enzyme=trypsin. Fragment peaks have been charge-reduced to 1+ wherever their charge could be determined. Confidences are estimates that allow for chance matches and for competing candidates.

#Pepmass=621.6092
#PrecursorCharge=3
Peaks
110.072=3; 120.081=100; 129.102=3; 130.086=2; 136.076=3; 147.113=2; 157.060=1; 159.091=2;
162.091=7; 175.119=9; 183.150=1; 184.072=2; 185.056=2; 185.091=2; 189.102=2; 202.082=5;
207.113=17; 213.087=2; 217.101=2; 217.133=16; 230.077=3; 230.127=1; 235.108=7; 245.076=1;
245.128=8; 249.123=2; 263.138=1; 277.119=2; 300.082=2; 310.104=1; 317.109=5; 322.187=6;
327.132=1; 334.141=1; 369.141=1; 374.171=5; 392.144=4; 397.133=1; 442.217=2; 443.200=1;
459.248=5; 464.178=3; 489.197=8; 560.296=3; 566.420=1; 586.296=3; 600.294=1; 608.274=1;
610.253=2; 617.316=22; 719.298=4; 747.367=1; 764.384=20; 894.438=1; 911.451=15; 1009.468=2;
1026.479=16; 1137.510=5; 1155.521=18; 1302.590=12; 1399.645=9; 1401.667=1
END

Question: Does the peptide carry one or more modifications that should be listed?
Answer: No, none.

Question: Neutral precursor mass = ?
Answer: (m/z − 1.00728) × 3 = 1861.806 Da.

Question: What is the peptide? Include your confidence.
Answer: FSNDPFEDFFGTHFR, probability 99%

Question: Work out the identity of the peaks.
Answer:
| m/z | ion |
|---|---|
| 110.072 | imm H |
| 120.081 | imm F |
| 175.119 | y(1) |
| 184.072 | SN-H2O internal |
| 185.091 | DP-CO internal |
| 202.082 | SN internal |
| 207.113 | a(2) |
| 213.087 | DP internal |
| 217.133 | PF-CO internal |
| 230.077 | ND internal |
| 230.127 | y(3)(2+) |
| 235.108 | b(2) |
| 245.076 | ED internal |
| 245.128 | PF internal |
| 249.123 | FE-CO internal |
| 277.119 | FE internal |
| 317.109 | SND internal |
| 322.187 | y(2) |
| 327.132 | NDP internal |
| 374.171 | PFE internal |
| 392.144 | FED internal |
| 442.217 | y(3)-NH3 |
| 443.200 | FGTH internal |
| 459.248 | y(3) |
| 464.178 | b(4) |
| 489.197 | DPFE internal |
| 560.296 | y(4) |
| 600.294 | y(5)-NH3 |
| 617.316 | y(5) |
| 764.384 | y(6) |
| 911.451 | y(7) |
| 1026.479 | y(8) |
| 1137.510 | y(9)-H2O |
| 1155.521 | y(9) |
| 1302.590 | y(10) |
| 1399.645 | y(11) |

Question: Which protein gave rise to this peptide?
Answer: DnaJ homolog subfamily C member 16 (LOC118266789, A0A9R0F3P5, Spodoptera frugiperda), residues 117 to 131.

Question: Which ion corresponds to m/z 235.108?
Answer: m/z 235.108 is due to b(2), that is, the first 2 residues (FS), charge 1+.

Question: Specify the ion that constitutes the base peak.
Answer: m/z 120.081 is identified as imm F, representing the immonium ion of phenylalanine.